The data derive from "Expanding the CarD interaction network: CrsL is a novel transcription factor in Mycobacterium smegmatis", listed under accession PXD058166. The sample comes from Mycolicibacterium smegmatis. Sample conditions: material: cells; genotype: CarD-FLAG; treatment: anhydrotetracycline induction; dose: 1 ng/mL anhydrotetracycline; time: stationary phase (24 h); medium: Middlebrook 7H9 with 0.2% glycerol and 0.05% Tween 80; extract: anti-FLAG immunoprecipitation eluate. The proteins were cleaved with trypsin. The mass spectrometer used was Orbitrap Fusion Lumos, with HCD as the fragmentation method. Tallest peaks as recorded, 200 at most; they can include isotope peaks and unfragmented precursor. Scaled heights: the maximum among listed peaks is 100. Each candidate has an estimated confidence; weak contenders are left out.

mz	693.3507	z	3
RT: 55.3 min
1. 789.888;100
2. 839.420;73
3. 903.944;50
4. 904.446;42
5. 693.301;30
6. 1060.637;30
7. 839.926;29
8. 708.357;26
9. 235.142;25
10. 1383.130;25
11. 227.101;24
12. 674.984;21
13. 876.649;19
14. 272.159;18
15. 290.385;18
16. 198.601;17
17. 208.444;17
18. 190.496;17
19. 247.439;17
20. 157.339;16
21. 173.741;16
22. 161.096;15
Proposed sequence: SALEVYDVDELGLDRLDR
Conf.: 60%
Annotated peaks: 708.36 [y12++] | 789.89 [y13++] | 839.42 [y14++] | 903.94 [y15++] | 272.16 [b3] | 839.93 [y14++ isotope] | 904.45 [y15++ isotope]